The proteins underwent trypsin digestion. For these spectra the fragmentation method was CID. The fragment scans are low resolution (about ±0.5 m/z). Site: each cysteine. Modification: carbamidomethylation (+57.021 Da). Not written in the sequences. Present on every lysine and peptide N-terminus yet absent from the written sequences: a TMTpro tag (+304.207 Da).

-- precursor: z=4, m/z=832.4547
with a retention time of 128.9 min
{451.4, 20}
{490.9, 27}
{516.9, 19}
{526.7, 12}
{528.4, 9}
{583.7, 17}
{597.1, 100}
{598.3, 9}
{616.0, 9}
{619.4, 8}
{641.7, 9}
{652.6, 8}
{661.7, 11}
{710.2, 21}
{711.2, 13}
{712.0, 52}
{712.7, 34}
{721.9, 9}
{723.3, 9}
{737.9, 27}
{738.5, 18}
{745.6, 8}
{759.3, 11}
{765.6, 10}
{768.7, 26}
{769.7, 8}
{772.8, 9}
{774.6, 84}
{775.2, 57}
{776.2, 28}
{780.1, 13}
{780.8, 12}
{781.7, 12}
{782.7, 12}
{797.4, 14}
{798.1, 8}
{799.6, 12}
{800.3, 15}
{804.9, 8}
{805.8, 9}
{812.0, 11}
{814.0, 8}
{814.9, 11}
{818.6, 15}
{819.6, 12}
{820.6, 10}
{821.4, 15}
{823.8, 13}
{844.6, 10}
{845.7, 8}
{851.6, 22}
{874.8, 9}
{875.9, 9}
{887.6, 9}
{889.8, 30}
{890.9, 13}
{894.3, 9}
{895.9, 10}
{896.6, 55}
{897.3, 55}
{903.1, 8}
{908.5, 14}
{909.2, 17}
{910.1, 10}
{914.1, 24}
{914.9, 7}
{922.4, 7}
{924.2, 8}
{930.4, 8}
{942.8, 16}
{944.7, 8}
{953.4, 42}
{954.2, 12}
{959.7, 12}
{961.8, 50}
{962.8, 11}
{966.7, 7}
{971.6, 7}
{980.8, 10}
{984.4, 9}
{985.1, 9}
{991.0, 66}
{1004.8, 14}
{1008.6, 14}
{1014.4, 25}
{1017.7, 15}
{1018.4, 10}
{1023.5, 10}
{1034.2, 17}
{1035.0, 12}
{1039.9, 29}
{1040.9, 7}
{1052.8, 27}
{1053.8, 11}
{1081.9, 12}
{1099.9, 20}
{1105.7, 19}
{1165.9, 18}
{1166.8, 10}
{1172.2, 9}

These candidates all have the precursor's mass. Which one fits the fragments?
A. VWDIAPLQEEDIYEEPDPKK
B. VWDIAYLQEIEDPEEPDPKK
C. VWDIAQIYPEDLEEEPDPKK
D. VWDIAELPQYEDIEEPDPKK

Option: B; peptide: VWDIAYLQEIEDPEEPDPKK.

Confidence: confident
Explained peaks: 451.4 (y1), 597.1 (y5 2+), 768.7 (b10 2+), 774.6 (y8 2+), 818.6 (b4), 889.8 (b5), 896.6 (y10 2+), 930.4 (b13-H2O 2+), 953.4 (y11 2+), 980.8 (y3), 1052.8 (b6), 1053.8 (b6 isotope), 1081.9 (y13 2+), 1165.9 (b7), 1166.8 (b7 isotope)